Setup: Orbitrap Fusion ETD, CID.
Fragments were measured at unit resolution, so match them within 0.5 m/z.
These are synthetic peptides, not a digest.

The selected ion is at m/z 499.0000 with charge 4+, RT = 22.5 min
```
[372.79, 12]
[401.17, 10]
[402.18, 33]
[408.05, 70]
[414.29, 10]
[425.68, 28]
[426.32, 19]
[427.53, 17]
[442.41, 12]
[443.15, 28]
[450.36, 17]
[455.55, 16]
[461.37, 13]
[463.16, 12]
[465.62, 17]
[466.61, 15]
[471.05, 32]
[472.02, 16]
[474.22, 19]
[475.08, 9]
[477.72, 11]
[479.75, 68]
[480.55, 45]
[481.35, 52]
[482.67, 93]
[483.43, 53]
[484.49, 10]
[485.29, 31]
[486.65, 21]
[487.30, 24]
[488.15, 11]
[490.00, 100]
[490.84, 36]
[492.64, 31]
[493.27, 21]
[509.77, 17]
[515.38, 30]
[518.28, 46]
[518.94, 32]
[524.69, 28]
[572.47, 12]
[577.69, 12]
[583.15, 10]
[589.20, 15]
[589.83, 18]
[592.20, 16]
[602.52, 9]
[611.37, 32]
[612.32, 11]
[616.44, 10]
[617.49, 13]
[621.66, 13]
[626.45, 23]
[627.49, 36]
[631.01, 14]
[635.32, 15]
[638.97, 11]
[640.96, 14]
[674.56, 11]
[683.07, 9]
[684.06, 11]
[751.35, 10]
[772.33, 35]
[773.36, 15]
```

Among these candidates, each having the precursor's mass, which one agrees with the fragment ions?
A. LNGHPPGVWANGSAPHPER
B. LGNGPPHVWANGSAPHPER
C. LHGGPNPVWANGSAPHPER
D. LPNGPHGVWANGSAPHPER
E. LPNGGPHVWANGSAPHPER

A. Number of matched b and y ions: 17 for A, 14 for B, 12 for C, 13 for D and 14 for E.

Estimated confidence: 99%
Annotated peaks: 401.17 -> y3 | 408.05 -> y11^3 | 479.75 -> b9^2 | 482.67 -> y9^2 | 515.38 -> b10^2 | 518.28 -> y10^2 | 572.47 -> b11^2 | 611.37 -> y11^2 | 616.44 -> b6 | 627.49 -> y18^3 | 635.32 -> y5 | 772.33 -> b8 | 773.36 -> b8 iso1